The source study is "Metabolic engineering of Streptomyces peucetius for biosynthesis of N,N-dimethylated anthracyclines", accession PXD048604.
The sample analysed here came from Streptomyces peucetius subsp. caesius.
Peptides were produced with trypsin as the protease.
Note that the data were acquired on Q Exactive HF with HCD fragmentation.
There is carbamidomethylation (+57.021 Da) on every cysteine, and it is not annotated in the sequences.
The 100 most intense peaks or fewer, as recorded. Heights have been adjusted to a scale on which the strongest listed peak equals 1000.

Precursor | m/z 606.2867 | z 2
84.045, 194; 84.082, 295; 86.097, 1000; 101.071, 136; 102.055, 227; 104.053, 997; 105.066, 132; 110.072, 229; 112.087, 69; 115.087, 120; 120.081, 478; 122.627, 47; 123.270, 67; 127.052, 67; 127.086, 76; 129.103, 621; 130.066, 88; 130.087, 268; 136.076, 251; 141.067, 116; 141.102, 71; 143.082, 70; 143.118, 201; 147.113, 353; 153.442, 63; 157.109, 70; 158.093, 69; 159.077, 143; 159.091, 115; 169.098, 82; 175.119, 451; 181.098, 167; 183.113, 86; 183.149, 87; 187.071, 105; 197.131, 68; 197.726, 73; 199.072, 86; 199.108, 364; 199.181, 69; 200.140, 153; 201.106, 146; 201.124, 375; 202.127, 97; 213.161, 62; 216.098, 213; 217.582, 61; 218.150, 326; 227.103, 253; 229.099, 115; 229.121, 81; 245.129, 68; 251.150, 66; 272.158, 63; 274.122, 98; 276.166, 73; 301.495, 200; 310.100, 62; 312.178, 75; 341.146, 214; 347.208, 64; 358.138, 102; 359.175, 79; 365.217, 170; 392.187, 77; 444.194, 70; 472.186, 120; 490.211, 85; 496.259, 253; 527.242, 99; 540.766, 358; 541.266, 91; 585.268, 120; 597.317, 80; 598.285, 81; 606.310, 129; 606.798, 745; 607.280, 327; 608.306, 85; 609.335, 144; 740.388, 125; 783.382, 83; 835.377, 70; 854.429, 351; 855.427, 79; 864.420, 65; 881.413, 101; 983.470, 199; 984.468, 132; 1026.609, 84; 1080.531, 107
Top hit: MPENMIMFAK, 99%
Mods: none
Formula: C53H86N12O14S3
Share of listed intensity explained: 57%
Backbone bonds with an ion: 9 of 9
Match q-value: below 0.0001
From protein: ABC transporter permease (OGH68_14375, A0ABY6I8I8)
Residues: 677-686
Order not shown by the fragments: none
Peak labels: 147.113 is y1, 218.150 is y2, 365.217 is y3, 496.259 is y4, 609.335 is y5, 740.388 is y6, 854.429 is y7, 983.470 is y8, 1080.531 is y9, 540.766 is y9++, 229.099 is b2, 358.138 is b3, 472.186 is b4, 129.103 is y1-H2O, 130.087 is y1-NH3, 200.140 is y2-H2O, 201.124 is y2-NH3, 347.208 is y3-H2O, 201.106 is a2, 444.194 is a4, 199.108 is int PE-CO, 227.103 is int PE, 341.146 is int PEN, 359.175 is int NMI, 585.268 is int PENMI, 84.045 is E-H2O immonium, 84.082 is K-NH3 immonium, 86.097 is L/I immonium, 102.055 is E immonium, 104.053 is M immonium, 120.081 is F immonium, 202.127 is y2-NH3 isotope, 541.266 is y9++ isotope, 855.427 is y7 isotope, 984.468 is y8 isotope